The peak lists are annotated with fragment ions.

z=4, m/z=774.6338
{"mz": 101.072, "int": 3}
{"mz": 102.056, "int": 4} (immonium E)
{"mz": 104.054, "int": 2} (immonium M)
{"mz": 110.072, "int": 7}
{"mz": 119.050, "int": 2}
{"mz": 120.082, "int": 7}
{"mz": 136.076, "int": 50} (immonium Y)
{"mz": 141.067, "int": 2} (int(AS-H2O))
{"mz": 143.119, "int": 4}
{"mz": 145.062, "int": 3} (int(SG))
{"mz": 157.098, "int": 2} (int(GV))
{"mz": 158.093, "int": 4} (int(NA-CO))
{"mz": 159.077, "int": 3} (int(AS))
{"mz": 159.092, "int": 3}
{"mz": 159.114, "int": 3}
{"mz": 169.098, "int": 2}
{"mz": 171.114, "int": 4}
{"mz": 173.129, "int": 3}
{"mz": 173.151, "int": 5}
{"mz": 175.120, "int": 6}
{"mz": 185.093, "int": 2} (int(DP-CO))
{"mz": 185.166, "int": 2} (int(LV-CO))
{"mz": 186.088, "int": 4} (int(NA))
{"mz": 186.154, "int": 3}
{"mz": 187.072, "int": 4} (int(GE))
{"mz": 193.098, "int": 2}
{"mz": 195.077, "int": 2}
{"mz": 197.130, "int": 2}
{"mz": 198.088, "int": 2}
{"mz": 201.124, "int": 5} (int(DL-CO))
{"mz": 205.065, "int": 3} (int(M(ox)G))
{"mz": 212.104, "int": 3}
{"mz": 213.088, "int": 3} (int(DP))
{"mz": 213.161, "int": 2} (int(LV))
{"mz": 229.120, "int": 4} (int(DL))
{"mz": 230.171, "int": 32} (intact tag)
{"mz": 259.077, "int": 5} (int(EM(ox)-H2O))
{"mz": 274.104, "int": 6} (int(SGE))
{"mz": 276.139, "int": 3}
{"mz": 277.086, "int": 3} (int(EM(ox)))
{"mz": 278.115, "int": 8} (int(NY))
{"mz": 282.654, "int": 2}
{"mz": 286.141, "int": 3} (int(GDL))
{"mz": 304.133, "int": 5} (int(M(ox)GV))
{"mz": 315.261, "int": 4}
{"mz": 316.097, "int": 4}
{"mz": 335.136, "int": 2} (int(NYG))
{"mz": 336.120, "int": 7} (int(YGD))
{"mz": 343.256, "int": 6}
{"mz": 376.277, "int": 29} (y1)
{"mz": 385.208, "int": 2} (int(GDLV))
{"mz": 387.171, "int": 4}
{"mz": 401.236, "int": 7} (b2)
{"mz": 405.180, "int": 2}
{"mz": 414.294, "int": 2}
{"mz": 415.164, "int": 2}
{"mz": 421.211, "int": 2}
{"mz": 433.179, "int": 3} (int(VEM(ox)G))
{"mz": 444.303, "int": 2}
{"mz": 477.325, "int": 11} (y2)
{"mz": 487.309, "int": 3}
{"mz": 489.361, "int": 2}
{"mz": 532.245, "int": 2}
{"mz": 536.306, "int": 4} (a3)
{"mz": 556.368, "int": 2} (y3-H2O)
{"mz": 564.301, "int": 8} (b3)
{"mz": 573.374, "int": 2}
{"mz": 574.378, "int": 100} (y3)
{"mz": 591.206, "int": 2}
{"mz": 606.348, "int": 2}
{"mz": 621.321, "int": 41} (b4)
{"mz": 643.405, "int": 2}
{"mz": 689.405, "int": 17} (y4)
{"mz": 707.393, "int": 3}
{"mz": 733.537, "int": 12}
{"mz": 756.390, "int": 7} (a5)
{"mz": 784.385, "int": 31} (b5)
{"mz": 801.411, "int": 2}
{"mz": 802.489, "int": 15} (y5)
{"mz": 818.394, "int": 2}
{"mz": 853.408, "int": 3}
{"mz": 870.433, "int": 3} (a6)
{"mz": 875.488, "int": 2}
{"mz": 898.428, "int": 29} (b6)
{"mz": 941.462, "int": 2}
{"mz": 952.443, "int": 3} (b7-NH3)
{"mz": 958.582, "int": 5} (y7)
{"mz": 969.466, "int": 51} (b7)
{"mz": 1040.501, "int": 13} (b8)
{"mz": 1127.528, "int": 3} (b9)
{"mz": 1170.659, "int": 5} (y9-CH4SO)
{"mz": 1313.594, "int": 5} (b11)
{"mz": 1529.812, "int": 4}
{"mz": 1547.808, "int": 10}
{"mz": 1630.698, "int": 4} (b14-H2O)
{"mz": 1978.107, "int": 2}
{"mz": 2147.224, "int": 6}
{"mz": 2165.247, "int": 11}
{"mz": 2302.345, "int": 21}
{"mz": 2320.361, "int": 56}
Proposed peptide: (tmt)-GNYGYNAASGEYGDLVEM(ox)GVLDPTK(tmt) as its M+1 isotope (almost certain)
Formula: C130[13C]8H210N30[15N]2O46S
Calculated mass: 3093.5007 Da
Bonds covered: 15 of 24
Taxon: Cupriavidus necator

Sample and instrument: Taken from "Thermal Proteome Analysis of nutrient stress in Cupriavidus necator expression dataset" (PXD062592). This sample is of Cupriavidus necator H16 origin. Experimental condition: strain: H16; material: cells. Peptides were generated by digestion with trypsin. The instrument used was Q Exactive. Processing: isotope clusters collapsed and converted to charge 1; other peaks left as measured.